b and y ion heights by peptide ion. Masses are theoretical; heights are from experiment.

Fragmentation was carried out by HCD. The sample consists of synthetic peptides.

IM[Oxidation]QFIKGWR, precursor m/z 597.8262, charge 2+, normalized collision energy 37
175.119 36 y1
261.127 27 b2
273.661 2 y4^2
330.203 2 y5^2
361.198 10 y2
389.185 14 b3
403.737 10 y6^2
418.220 62 y3
467.767 6 y7^2
536.254 8 b4
541.284 20 y8^2
546.315 68 y4
659.399 62 y5
806.467 90 y6
934.526 100 y7
1081.561 4 y8

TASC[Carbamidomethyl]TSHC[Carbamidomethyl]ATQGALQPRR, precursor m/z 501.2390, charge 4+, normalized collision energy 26
173.092 13 b2
399.241 2 y7^2
463.270 2 y8^2
465.574 2 y12^3
494.585 3 y13^3
513.794 3 y9^2
528.267 6 y14^3
549.312 3 y10^2
581.611 11 y15^3
610.621 100 y16^3
629.328 8 y11^2
634.300 18 y17^3
697.857 3 y12^2
741.373 3 y13^2
791.897 5 y14^2

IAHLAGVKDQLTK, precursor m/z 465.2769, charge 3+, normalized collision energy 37
147.113 47 y1
185.128 20 b2
248.160 47 y2
322.187 100 b3
361.245 8 y3
366.716 11 y6^2
435.271 10 b4
444.761 8 y8^2
480.280 17 y9^2
489.303 20 y4
506.309 8 b5
536.822 16 y10^2
563.330 26 b6
604.330 53 y5
605.351 26 y11^2
640.870 4 y12^2
662.398 11 b7
732.425 28 y6
831.493 4 y7
888.515 24 y8
959.552 40 y9
1072.636 21 y10

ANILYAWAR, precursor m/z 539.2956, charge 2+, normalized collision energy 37
175.119 18 y1
186.087 100 b2
246.156 5 y2
299.171 21 b3
432.235 9 y3
503.272 23 y4
666.336 63 y5
779.420 44 y6
892.504 11 y7

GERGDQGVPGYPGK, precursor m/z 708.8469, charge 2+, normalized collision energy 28
147.113 8 y1
204.134 6 y2
301.187 100 y3
343.172 2 b3
464.250 4 y4
477.225 3 b10^2
515.221 12 b5
521.272 2 y5
558.757 4 b11^2
607.283 1 b12^2
615.815 2 y12^2
618.325 62 y6
643.279 3 b6
799.369 74 b8
896.422 2 b9
902.473 4 y9
953.444 12 b10
1074.521 2 y11
1116.507 75 b11
1270.581 3 b13

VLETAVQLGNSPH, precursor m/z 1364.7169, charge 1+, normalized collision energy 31
156.077 38 y1
213.160 7 b2
253.130 100 y2
340.162 24 y3
342.202 10 b3
443.250 7 b4
454.204 24 y4
511.226 84 y5
514.287 59 b5
613.356 42 b6
624.310 82 y6
741.414 37 b7
752.369 39 y7
851.437 24 y8
854.498 32 b8
911.520 12 b9
922.474 12 y9
1023.522 16 y10
1025.563 5 b10
1112.595 33 b11

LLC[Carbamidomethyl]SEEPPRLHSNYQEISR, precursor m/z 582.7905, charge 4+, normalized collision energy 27
175.119 1 y1
227.175 21 b2
262.151 2 y2
375.235 5 y3
387.206 5 b3
504.278 9 y4
532.946 13 y13^3
567.270 1 y9^2
575.960 2 y14^3
618.975 2 y15^3
632.336 7 y5
647.985 24 y16^3
701.329 100 y17^3
739.024 14 y18^3
750.389 6 y12^2
767.378 1 b13^2
795.400 5 y6
798.916 51 y13^2
863.437 11 y14^2
909.442 2 y7
927.958 16 y15^2
971.474 15 y16^2
996.474 5 y8
1051.490 1 y17^2

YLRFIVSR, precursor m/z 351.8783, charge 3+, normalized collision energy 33
175.119 44 y1
217.132 5 b3^2
262.151 37 y2
361.219 54 y3
389.240 21 y6^2
433.256 29 b3
445.782 100 y7^2
474.303 13 y4
580.324 13 b4
621.372 26 y5
693.408 4 b5